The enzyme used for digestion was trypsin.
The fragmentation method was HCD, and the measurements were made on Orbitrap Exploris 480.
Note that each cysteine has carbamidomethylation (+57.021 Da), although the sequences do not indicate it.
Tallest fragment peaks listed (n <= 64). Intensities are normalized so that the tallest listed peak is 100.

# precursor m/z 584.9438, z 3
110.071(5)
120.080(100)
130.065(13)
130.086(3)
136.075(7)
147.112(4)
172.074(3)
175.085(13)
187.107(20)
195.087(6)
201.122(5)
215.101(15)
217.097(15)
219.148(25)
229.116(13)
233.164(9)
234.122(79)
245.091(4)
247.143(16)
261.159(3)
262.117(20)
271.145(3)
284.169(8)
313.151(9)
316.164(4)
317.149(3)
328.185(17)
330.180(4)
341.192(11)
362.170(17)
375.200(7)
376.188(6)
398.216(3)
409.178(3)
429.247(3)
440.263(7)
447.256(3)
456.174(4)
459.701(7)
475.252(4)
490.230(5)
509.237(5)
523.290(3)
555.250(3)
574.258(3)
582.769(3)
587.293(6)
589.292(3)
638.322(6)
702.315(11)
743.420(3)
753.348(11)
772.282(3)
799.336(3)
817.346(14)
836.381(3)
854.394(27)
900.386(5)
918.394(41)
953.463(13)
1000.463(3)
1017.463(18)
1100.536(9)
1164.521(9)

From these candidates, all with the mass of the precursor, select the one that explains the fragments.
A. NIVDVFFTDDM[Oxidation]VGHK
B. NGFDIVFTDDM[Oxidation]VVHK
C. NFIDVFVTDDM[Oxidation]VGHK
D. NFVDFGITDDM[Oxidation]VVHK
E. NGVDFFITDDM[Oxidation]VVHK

Option C, NFIDVFVTDDM[Oxidation]VGHK. b and y ions matched to peaks: 10 for A, 3 for B, 18 for C, 3 for D and 4 for E.

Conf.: near certain, 99%
Fragment matches: 147.112 (y1); 284.169 (y2); 341.192 (y3); 440.263 (y4); 587.293 (y5); 702.315 (y6); 817.346 (y7); 409.178 (y7²⁺); 918.394 (y8); 459.701 (y8²⁺); 1017.463 (y9); 509.237 (y9²⁺); 1164.521 (y10); 582.769 (y10²⁺); 262.117 (b2); 375.200 (b3); 490.230 (b4); 589.292 (b5); 130.086 (y1-NH3); 638.322 (y6-CH4SO); 753.348 (y7-CH4SO); 799.336 (y7-H2O); 854.394 (y8-CH4SO); 900.386 (y8-H2O); 953.463 (y9-CH4SO); 1100.536 (y10-CH4SO); 574.258 (y10-NH3²⁺); 245.091 (b2-NH3); 234.122 (a2); 187.107 (int DV-CO); 195.087 (int GH); 201.122 (int VT); 215.101 (int DV); 219.148 (int VF-CO); 229.116 (int ID); 233.164 (int FI-CO); 247.143 (int VF); 261.159 (int FI); 328.185 (int IDV); 362.170 (int DVF); 447.256 (int VFVT); 475.252 (int FIDV); 110.071 (imm H); 120.080 (imm F)